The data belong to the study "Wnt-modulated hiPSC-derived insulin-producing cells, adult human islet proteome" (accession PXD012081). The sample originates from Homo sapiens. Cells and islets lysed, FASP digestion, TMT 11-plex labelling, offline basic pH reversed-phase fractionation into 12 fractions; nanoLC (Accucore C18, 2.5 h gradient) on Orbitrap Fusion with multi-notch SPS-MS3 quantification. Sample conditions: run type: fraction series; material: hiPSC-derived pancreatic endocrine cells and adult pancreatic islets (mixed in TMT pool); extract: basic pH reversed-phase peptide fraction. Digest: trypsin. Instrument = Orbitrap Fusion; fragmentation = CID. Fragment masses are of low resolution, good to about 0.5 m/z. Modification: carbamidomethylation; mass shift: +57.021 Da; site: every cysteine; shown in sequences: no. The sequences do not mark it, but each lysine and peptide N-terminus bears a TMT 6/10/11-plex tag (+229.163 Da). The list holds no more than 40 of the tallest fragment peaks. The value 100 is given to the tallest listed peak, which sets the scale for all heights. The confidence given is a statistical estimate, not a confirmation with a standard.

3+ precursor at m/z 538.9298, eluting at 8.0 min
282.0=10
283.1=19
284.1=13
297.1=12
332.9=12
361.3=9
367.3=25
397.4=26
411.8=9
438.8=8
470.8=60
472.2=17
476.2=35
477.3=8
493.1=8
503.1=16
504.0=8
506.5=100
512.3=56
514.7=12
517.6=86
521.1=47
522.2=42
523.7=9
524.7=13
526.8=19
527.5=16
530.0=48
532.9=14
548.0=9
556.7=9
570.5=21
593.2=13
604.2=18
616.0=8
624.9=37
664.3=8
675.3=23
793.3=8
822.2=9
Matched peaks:
297.1,b3 2+
332.9,b4 2+
361.3,y3
367.3,b1
397.4,b5 2+
411.8,y7 2+
470.8,b6 2+
476.2,y4
477.3,y4 M+1
506.5,b7 2+
532.9,precursor-H2O 3+
570.5,b8 2+
593.2,b3
604.2,y5
616.0,y11-H2O 2+
624.9,y11 2+
664.3,b4
675.3,y6
793.3,b5
822.2,y7
Peptide: HPEAEM(+15.99)AQN(+0.98)SVR (95%)
Theoretical neutral mass: 1613.7671 Da | Error: +0.3 ppm | Matched intensity: 50% | Cleavages seen: 8 of 11 | Protein match: Junction plakoglobin (JUP, P14923) | Location: 466-477 | Protein's organism: Homo sapiens